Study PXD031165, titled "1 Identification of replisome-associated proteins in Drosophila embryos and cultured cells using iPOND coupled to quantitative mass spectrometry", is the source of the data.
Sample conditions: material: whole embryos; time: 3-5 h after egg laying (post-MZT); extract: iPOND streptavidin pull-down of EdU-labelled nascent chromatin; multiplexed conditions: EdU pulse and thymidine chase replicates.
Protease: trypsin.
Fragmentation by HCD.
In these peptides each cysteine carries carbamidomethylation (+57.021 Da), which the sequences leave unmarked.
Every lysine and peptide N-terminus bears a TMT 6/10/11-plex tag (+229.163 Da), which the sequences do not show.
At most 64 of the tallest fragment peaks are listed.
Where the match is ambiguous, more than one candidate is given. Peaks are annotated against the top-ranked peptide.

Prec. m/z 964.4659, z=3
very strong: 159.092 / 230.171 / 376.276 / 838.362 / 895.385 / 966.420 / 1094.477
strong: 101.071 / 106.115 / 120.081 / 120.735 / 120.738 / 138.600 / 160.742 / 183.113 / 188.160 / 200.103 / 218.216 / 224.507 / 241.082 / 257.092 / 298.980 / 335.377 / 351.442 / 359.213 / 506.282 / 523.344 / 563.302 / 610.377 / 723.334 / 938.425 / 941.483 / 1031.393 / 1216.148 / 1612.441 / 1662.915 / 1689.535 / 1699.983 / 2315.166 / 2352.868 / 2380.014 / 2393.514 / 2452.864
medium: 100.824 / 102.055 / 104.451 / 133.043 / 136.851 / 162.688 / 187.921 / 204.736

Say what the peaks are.
230.171  intact tag
895.385  b6
376.276  y1
159.092  immonium W
966.420  b7
1094.477  b8
838.362  b5
563.302  b3
523.344  y2
938.425  a7
610.377  y3
359.213  b1
506.282  b2
120.081  immonium F
200.103  int(AQ)
723.334  b4
941.483  y6
101.071  immonium Q
102.055  immonium E
133.043  immonium C(cam)

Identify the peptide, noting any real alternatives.
- EFGCDGAQVEEIWSLDSESFK | very high

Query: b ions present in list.
b1, b2, b3, b4, b5, b6, b7 and b8.

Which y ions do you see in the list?
y1, y2, y3 and y6.